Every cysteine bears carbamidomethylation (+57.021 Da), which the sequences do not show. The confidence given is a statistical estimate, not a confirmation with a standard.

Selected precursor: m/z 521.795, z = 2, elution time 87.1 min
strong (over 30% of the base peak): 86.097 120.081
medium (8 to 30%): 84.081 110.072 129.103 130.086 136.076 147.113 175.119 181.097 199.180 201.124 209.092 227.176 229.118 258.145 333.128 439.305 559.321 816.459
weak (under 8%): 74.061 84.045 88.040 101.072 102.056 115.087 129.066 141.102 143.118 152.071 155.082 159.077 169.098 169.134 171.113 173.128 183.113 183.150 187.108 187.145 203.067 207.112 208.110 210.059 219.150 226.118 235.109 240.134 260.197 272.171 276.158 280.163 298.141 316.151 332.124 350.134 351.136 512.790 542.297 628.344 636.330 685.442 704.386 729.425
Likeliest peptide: QPISDLLEK
Posterior probability: 98%
PTMs: none | Cleavages seen: 4 of 8 | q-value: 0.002 | Observed mass: 1041.575 Da | Order not shown by the fragments: Q1-P2, S4-L7
Identified fragments:
  86.097 imm L/I
  147.113 y1
  129.103 y1-H2O
  84.081 imm K-NH3
  130.086 y1-NH3
  258.145 y2-H2O
  209.092 b2-NH3
  84.045 imm E-H2O
  102.056 imm E
  704.386 y6
  512.790 prec-H2O++
  101.072 a1
  316.151 internal-ISD
  88.040 imm D
  226.118 b2
  276.158 y2
  636.330 b6-H2O
  208.110 b2-H2O
  298.141 internal-ISD-H2O

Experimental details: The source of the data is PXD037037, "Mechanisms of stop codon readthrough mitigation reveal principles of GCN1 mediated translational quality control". The study covers Caenorhabditis elegans and Homo sapiens. The protease here was trypsin. Which instrument and fragmentation? Q Exactive HF and HCD.